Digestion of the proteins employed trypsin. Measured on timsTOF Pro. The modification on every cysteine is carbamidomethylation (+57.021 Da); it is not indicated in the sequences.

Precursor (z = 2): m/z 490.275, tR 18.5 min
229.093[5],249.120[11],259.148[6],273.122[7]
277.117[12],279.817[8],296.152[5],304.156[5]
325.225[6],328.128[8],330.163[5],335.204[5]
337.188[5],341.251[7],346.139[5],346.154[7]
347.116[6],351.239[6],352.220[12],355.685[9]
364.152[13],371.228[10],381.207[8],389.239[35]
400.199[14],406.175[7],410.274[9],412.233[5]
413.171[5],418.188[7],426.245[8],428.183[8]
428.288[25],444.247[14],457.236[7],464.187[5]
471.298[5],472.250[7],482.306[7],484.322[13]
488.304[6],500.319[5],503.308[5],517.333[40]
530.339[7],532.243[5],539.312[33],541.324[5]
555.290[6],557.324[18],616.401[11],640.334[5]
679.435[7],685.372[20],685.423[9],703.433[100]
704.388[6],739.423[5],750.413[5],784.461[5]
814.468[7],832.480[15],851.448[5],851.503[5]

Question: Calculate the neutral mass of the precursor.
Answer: Subtract 1.00728 from the m/z and multiply the result by 2: 978.535 Da.

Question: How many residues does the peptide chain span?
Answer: The peptide is 8 residues long.

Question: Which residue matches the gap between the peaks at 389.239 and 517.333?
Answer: The spacing of 128.094 matches lysine (K), whose residue mass is 128.095.

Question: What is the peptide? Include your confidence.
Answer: FESVKLEK
Estimated confidence: high, 99%

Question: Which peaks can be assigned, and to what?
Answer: 249.12 -> a2; 277.12 -> b2; 341.25 -> internal-VKL; 346.14 -> b3-H2O; 352.22 -> y6^2; 364.15 -> b3; 371.23 -> y3-H2O; 389.24 -> y3; 428.29 -> internal-SVKL; 444.25 -> internal-ESVK; 517.33 -> y4; 616.40 -> y5; 685.42 -> y6-H2O; 703.43 -> y6; 704.39 -> b6; 814.47 -> y7-H2O; 832.48 -> y7

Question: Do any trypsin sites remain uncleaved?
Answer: Missed after K5; count 1.

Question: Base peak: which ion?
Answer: The peak at m/z 703.433 comes from y6, that is, the last 6 residues (SVKLEK), charge 1+.